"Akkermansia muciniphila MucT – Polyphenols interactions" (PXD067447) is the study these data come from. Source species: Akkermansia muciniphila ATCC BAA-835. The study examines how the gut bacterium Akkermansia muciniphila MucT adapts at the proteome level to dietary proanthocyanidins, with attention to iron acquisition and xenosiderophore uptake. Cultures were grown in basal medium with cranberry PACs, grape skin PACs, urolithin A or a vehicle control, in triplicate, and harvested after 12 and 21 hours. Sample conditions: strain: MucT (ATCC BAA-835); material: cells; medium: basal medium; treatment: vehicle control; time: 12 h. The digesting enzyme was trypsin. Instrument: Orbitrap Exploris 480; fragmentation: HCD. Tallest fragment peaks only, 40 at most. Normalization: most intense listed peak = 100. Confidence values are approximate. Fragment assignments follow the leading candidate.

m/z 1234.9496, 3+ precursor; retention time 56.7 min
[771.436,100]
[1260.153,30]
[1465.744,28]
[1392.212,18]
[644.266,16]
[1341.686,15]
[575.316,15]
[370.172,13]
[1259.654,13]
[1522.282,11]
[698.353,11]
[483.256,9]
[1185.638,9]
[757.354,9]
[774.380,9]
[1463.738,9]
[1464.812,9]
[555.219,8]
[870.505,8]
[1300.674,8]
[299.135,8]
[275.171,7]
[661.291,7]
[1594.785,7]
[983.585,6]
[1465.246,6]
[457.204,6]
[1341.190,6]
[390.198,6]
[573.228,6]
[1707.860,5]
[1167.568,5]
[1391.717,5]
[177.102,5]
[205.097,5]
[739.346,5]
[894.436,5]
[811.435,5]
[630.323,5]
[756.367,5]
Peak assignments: {"y2 +QK": 275.171, "y3 +D": 390.198, "y5 +GK": 575.316, "y7 +PV": 771.436, "y8 +V": 870.505, "y9 +L": 983.585, "y11 +SD": 1185.638, "y12 +D": 1300.674, "y13 +Y": 1463.738, "y14 +M": 1594.785, "y15 +L": 1707.860, "y23(2+)": 1259.654, "y24(2+) +Y": 1341.190, "y25(2+) +T": 1391.717, "y26(2+) +F": 1465.246, "b2 +GF": 205.097, "b7": 661.291, "b8 +L": 774.380, "b6-NH3": 573.228, "b7-NH3": 644.266, "b8-H2O": 756.367, "b8-NH3": 757.354, "a2": 177.102, "int. PSN": 299.135, "int. PSNA": 370.172, "int. PSNAL": 483.256, "int. PSNALF": 630.323, "y23(2+) isotope": 1260.153, "y24(2+) isotope": 1341.686}
Match: GFSPSNALFTYPVLMAADILMYDSDLVPVGKDQK
Probability: 99%
Monoisotopic mass: 3701.8361 Da
Precursor error: -2.5 ppm
Explained intensity: 76%
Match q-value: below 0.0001
Measured neutral mass: 3701.827 Da
Residues whose order the peaks leave open: G1-F2, S3-A7, P12-I19, S24-D25, P28-V29, G30-K31, Q33-K34